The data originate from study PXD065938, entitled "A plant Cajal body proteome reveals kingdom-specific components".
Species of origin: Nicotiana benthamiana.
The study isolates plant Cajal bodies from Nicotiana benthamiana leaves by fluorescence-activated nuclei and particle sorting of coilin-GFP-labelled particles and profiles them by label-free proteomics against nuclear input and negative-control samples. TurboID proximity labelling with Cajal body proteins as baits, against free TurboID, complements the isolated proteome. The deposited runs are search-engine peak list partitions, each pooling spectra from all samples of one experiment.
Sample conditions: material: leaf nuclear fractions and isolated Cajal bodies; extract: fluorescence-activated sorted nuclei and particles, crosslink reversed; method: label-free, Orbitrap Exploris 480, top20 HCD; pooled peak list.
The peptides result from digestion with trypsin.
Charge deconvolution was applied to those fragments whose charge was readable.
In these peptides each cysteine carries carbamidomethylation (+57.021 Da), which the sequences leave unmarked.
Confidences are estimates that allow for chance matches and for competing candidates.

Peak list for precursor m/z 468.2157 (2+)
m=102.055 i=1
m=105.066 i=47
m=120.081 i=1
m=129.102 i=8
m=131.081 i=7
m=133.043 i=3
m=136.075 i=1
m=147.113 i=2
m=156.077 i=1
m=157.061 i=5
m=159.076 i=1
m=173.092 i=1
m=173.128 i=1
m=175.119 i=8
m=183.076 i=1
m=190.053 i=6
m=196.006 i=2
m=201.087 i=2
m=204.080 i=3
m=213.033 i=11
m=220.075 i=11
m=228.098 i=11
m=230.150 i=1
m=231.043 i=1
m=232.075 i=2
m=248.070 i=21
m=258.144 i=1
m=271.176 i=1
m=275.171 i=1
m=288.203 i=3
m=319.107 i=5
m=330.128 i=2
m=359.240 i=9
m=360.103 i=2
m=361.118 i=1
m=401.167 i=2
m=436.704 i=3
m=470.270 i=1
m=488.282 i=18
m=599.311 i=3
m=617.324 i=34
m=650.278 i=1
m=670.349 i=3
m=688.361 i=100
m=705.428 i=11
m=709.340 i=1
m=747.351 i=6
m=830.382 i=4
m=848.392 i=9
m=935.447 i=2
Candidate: SCAEEALR (99%)
Modifications: only the fixed ones | Formula: C36H62N12O15S | Error: -1.1 ppm | Explained intensity: 64% | Neutral mass: 934.417 Da
What each peak is:
m=102.055 i=1 <imm. E>
m=105.066 i=47 <unknown>
m=120.081 i=1 <unknown>
m=129.102 i=8 <unknown>
m=131.081 i=7 <unknown>
m=133.043 i=3 <imm. C(cam)>
m=136.075 i=1 <unknown>
m=147.113 i=2 <unknown>
m=156.077 i=1 <unknown>
m=157.061 i=5 <unknown>
m=159.076 i=1 <unknown>
m=173.092 i=1 <AE-CO internal>
m=173.128 i=1 <unknown>
m=175.119 i=8 <y1+>
m=183.076 i=1 <AE-H2O internal>
m=190.053 i=6 <unknown>
m=196.006 i=2 <unknown>
m=201.087 i=2 <AE internal>
m=204.080 i=3 <CA-CO internal>
m=213.033 i=11 <unknown>
m=220.075 i=11 <a2+>
m=228.098 i=11 <unknown>
m=230.150 i=1 <unknown>
m=231.043 i=1 <unknown>
m=232.075 i=2 <CA internal>
m=248.070 i=21 <b2+>
m=258.144 i=1 <unknown>
m=271.176 i=1 <y2-NH3+>
m=275.171 i=1 <unknown>
m=288.203 i=3 <y2+>
m=319.107 i=5 <b3+>
m=330.128 i=2 <AEE internal>
m=359.240 i=9 <y3+>
m=360.103 i=2 <unknown>
m=361.118 i=1 <CAE internal>
m=401.167 i=2 <AEEA internal>
m=436.704 i=3 <unknown>
m=470.270 i=1 <y4-H2O+>
m=488.282 i=18 <y4+>
m=599.311 i=3 <y5-H2O+>
m=617.324 i=34 <y5+>
m=650.278 i=1 <unknown>
m=670.349 i=3 <y6-H2O+>
m=688.361 i=100 <y6+>
m=705.428 i=11 <unknown>
m=709.340 i=1 <unknown>
m=747.351 i=6 <unknown>
m=830.382 i=4 <y7-H2O+>
m=848.392 i=9 <y7+>
m=935.447 i=2 <unknown>